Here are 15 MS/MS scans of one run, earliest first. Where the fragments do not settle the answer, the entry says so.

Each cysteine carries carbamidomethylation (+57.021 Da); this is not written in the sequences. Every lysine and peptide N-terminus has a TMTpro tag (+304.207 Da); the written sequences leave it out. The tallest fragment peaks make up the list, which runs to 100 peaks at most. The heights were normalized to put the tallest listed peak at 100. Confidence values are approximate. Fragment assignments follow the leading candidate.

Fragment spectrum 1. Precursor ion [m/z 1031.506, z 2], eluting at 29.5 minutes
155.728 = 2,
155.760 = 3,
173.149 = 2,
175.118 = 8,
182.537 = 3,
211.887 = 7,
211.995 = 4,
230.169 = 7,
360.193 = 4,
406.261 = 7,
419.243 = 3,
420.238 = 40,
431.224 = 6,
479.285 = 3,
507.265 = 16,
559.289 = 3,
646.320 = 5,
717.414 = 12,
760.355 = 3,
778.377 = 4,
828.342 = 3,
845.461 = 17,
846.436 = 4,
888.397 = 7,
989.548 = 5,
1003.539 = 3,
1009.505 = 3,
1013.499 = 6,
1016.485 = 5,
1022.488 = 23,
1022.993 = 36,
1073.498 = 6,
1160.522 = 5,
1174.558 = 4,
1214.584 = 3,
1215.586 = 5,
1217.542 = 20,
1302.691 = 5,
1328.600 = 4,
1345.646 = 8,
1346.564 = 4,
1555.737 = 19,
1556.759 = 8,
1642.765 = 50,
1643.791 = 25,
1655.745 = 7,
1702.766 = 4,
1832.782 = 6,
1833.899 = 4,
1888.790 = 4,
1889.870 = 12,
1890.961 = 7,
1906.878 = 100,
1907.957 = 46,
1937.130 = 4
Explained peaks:
175.118 y1
360.193 y3
431.224 y4
559.289 y5
646.320 y6
760.355 y7
1016.485 y9
1073.498 y10
1160.522 y11
1217.542 y12
1345.646 y13
1555.737 y15
778.377 y15^2
1642.765 y16
420.238 b1
507.265 b2
717.414 b4
845.461 b5
1328.600 y13-NH3
479.285 a2
1022.488 p-H2O^2
1022.993 p-NH3^2
First choice: DSPLQGSGQQNSQAGQR, probability 95%
Monoisotopic mass: 2061.0160 Da

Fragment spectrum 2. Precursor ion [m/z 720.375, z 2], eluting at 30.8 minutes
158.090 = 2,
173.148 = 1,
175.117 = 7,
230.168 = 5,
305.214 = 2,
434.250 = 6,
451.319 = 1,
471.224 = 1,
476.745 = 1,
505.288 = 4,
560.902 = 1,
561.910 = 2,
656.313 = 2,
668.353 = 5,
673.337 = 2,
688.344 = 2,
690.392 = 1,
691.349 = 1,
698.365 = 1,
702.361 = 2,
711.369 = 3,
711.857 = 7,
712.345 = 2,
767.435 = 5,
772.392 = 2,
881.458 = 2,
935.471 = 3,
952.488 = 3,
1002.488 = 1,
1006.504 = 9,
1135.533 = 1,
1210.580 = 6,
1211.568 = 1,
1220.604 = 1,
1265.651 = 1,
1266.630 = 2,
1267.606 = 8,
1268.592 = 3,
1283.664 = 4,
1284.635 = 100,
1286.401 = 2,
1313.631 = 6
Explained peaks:
175.117 y1
673.337 y6
772.392 y7
935.471 y8
1006.504 y9
434.250 b1
505.288 b2
668.353 b3
767.435 b4
881.458 b5
952.488 b6
1265.651 b9
158.090 y1-NH3
471.224 y4-NH3
656.313 y6-NH3
711.369 p-H2O^2
711.857 p-NH3^2
305.214 intact tag
First choice: EAYVNANQAR, probability 99%
Monoisotopic mass: 1438.7489 Da

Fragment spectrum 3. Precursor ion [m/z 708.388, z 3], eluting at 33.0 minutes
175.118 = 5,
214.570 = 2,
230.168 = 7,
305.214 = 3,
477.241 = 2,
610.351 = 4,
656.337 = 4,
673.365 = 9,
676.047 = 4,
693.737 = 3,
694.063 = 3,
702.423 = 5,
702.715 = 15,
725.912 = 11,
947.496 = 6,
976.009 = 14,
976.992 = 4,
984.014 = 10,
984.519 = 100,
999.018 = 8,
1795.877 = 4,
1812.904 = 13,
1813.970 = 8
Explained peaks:
175.118 y1
477.241 y4
673.365 y6
610.351 y8^2
725.912 b7^2
656.337 y6-NH3
702.715 p-NH3^3
305.214 intact tag
First choice: LENNENKPVTNSR, probability 85%; alternatively anything else, probability 15%
Monoisotopic mass: 2122.1628 Da

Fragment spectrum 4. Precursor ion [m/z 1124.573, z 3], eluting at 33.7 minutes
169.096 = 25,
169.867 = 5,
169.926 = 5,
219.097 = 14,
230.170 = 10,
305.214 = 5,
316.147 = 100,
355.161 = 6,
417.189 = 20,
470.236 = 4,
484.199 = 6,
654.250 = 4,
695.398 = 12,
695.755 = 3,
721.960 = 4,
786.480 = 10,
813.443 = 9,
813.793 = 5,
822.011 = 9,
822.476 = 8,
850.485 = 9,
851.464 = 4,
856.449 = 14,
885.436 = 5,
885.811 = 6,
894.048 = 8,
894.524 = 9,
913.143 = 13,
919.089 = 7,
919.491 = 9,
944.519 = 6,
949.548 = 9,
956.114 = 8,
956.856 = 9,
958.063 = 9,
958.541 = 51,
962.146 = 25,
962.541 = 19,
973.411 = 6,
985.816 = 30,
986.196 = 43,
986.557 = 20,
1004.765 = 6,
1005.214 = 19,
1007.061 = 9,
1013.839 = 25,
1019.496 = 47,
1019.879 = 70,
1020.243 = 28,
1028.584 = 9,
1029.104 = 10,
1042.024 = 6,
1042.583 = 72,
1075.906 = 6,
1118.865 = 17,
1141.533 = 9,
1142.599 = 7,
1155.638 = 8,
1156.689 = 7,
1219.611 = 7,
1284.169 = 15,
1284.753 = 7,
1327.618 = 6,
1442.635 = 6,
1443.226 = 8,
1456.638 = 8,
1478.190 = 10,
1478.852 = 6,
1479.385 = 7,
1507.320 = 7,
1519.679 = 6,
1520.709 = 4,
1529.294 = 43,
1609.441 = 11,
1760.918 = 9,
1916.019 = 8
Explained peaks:
219.097 y2
316.147 y3
1456.638 y14
721.960 b5^2
786.480 b6^2
822.011 b7^2
958.541 b10^2
1007.061 b11^2
1042.583 b12^2
1155.638 b14^2
1284.169 b16^2
949.548 b10-H2O^2
355.161 int PEQ
484.199 int PEQE
305.214 intact tag
First choice: SKEGKEAGSEPAPEQESTEATPAE, probability 90%
Monoisotopic mass: 3370.7198 Da

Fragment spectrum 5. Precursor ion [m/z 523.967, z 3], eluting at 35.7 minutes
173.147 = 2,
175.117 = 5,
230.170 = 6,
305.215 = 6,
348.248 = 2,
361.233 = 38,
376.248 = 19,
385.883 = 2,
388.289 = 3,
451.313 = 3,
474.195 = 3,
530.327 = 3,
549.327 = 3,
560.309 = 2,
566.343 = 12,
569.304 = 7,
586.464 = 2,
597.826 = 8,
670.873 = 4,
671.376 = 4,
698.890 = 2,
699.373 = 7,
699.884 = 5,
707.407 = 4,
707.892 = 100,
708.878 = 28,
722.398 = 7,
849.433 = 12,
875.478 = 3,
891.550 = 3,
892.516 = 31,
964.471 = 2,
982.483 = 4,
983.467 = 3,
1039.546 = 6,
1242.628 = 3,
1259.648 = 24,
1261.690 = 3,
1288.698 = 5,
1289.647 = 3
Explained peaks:
451.313 y1
361.233 y3^2
597.826 y8^2
376.248 b1
530.327 b3
849.433 b6
474.195 int PGFGD
First choice: APGFGDNRK, probability 40%; alternatively anything else, probability 60%

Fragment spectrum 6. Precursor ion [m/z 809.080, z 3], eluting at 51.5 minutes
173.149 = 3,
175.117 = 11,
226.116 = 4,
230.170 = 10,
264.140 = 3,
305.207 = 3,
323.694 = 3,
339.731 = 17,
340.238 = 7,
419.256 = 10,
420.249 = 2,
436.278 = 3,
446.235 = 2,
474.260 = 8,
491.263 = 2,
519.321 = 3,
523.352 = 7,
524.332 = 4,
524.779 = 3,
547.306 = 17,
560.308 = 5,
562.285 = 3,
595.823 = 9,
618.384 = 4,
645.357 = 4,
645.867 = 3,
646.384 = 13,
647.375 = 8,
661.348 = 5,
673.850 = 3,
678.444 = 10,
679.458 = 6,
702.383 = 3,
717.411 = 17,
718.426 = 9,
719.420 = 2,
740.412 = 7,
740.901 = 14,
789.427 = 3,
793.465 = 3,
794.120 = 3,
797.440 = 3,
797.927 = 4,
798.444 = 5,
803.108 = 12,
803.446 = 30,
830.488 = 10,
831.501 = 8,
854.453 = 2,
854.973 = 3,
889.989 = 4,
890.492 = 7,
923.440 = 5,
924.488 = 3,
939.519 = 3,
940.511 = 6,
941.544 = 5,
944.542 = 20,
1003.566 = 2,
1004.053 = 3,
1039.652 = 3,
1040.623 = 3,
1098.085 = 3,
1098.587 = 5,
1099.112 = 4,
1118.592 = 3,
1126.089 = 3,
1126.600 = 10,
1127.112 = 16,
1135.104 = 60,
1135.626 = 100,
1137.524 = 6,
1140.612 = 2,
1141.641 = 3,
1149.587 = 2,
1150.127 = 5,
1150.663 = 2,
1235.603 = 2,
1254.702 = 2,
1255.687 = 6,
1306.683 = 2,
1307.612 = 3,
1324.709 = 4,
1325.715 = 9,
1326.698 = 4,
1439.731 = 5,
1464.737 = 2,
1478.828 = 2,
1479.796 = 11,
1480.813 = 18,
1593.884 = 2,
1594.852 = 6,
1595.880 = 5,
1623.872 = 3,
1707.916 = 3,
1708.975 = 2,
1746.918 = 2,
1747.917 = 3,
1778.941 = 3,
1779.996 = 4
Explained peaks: none made
First choice: none found

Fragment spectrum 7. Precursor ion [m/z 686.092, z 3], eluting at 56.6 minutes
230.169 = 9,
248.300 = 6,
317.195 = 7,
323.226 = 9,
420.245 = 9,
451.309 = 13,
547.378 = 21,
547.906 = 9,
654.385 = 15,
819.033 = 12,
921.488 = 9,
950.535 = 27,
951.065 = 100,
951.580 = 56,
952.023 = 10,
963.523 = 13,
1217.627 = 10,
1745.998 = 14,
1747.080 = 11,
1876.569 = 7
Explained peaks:
547.378 y4^2
819.033 y9^2
420.245 b1
963.523 b6
First choice: DLSTIEPLKK, probability 30%; alternatively DISTLEPLKK, probability 15%; alternatively anything else, probability 55%
The I/L forms fit the peaks equally well.

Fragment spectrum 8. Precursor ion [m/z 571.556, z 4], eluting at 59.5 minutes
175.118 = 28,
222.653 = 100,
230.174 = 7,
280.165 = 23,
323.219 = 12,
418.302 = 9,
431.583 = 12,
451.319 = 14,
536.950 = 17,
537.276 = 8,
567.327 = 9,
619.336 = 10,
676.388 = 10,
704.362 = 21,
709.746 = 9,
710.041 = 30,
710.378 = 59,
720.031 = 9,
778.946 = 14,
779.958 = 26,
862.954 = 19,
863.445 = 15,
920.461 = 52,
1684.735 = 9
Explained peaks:
175.118 y1
222.653 y3^2
280.165 y4^2
704.362 y11^2
418.302 b1
676.388 b3
862.954 b12^2
920.461 b13^2
First choice: IEESIDRVYSLDDIRR, probability 90%
Monoisotopic mass: 2282.2191 Da

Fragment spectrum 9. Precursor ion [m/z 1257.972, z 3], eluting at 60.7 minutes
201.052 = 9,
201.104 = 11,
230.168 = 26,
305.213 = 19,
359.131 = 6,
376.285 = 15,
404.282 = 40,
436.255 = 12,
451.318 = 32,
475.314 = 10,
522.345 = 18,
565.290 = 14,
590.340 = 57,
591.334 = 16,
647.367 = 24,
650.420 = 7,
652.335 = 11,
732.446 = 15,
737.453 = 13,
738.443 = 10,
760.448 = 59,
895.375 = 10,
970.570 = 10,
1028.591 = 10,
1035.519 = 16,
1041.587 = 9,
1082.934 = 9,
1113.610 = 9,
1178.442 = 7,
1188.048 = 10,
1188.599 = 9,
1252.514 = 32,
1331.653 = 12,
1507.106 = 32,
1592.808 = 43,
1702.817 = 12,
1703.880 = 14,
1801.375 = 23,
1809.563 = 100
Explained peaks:
451.318 y1
650.420 y3
737.453 y4
1035.519 y15^2
404.282 b1
475.314 b2
590.340 b3
647.367 b4
760.448 b5
376.285 a1
305.213 intact tag
First choice: VADGLPLAASMQEDEQSGRDLQQYQSQAK, probability 90%
Monoisotopic mass: 3770.9031 Da

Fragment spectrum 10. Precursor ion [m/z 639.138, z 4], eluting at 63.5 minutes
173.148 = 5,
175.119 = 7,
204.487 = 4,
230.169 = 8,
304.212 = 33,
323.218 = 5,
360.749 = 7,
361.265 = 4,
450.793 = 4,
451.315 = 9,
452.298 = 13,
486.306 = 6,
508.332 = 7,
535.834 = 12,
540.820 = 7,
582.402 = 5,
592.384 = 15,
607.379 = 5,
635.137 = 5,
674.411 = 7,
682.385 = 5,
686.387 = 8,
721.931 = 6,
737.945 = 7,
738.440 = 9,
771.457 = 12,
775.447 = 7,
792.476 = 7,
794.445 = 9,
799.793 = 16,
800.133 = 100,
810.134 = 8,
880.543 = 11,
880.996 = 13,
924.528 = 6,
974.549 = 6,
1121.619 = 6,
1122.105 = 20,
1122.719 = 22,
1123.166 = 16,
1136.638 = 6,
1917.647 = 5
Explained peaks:
175.119 y1
304.212 y2^2
450.793 b2^2
486.306 b3^2
592.384 b5^2
737.945 b7^2
738.440 b7^2 isotope
First choice: KYAVLYQPLFDKR, probability 70%; alternatively anything else, probability 30%

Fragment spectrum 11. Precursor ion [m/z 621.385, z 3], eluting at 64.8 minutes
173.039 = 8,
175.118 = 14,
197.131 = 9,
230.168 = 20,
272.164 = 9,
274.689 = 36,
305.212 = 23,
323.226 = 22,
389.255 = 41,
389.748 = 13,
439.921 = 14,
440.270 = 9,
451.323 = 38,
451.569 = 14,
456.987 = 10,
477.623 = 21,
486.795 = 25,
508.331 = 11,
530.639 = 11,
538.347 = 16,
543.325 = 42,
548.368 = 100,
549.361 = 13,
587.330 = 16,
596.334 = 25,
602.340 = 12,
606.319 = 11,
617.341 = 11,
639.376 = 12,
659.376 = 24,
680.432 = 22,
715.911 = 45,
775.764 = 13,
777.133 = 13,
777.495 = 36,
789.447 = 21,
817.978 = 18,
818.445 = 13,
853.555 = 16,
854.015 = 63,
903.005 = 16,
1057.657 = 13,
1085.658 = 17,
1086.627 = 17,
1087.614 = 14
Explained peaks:
175.118 y1
777.495 y7
389.255 y7^2
486.795 b6^2
1085.658 b7
543.325 b7^2
1057.657 a7
305.212 intact tag
First choice: RVESPVLPPVLVPR, probability 25%; alternatively anything else, probability 75%

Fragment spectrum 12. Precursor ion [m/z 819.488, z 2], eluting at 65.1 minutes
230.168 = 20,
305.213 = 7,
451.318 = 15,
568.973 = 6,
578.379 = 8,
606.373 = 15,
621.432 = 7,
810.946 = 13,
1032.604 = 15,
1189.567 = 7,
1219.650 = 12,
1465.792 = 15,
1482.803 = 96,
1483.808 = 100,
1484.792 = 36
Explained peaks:
451.318 y1
621.432 y3
1032.604 y6
606.373 b3
578.379 a3
305.213 intact tag
First choice: TSLPWQGLK, probability 65%; alternatively anything else, probability 35%

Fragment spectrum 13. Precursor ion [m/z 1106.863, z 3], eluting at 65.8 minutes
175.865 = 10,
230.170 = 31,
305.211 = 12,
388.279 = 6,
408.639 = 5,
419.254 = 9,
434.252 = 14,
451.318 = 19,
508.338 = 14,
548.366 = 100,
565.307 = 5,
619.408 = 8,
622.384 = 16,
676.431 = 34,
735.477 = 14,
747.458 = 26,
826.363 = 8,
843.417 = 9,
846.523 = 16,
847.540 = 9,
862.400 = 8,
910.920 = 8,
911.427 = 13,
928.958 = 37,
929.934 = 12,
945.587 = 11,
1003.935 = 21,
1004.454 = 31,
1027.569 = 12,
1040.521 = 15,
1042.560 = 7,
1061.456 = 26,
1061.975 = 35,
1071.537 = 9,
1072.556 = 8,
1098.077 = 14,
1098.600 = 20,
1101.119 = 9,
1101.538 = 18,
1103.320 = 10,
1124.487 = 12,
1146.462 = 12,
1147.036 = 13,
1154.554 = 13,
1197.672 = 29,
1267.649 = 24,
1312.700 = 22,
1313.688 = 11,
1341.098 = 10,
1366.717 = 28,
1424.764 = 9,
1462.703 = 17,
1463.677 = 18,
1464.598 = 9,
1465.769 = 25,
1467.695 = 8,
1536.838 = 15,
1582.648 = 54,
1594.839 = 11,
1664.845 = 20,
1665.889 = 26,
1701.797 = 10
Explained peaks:
451.318 y1
508.338 y2
622.384 y3
1027.569 y6
1197.672 y8
1312.700 y9
928.958 y14^2
419.254 b1
1071.537 b7
910.920 b13^2
1061.456 b16^2
305.211 intact tag
911.427 b13^2 isotope
First choice: NGYGFVEFEDSRDADDAVYELNGK, probability 99%
Monoisotopic mass: 3317.5974 Da

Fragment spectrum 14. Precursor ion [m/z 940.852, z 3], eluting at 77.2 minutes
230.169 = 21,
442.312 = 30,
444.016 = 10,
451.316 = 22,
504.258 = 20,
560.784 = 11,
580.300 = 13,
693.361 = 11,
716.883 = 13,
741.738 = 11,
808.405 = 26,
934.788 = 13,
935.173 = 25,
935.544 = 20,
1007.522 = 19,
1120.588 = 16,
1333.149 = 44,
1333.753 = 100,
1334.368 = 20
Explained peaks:
451.316 y1
442.312 y2^2
580.300 b3
808.405 b5
1007.522 b7
1120.588 b8
935.173 p-NH3^3
First choice: GMSIDQALAQLEFNDKK, probability 90%
Monoisotopic mass: 2819.5673 Da

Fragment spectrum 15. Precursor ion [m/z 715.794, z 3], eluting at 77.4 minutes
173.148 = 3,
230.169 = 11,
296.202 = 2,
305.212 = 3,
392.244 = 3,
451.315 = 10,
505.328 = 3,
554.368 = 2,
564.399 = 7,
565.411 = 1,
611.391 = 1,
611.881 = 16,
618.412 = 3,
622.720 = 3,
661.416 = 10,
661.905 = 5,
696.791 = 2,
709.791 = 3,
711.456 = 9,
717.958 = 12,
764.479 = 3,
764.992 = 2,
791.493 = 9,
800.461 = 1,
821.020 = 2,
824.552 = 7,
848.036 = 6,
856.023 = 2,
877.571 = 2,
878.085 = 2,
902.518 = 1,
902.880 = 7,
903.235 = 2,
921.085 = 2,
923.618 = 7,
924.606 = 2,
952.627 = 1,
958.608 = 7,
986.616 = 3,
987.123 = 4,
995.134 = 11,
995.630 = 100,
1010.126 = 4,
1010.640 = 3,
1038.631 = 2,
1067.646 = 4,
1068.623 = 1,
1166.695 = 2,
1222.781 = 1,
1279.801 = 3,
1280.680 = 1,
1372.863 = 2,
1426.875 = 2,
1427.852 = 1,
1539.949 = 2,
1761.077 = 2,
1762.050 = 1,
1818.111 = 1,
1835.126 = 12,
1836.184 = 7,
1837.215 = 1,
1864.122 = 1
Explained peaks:
451.315 y1
564.399 y2
824.552 y4
923.618 y5
1038.631 y6
764.479 y8^2
821.020 y9^2
877.571 y10^2
392.244 b1
505.328 b2
618.412 b3
554.368 b5^2
611.881 b6^2
661.416 b7^2
717.958 b8^2
791.493 b9^2
848.036 b10^2
709.791 p-H2O^3
305.212 intact tag
First choice: SLLGKDVLFLK, probability 99%
Monoisotopic mass: 2144.3754 Da

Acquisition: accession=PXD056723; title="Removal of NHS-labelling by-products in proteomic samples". Species listed for the study: Homo sapiens and Bos taurus. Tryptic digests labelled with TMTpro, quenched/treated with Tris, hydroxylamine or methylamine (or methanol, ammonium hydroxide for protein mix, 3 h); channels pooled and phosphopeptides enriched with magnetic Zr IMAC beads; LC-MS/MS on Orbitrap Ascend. Sample conditions: strain: Expi293; material: cell line tryptic peptides; treatment: Tris quench. The proteins were cleaved with trypsin. Instrument used: Orbitrap Ascend. Fragmentation used: HCD.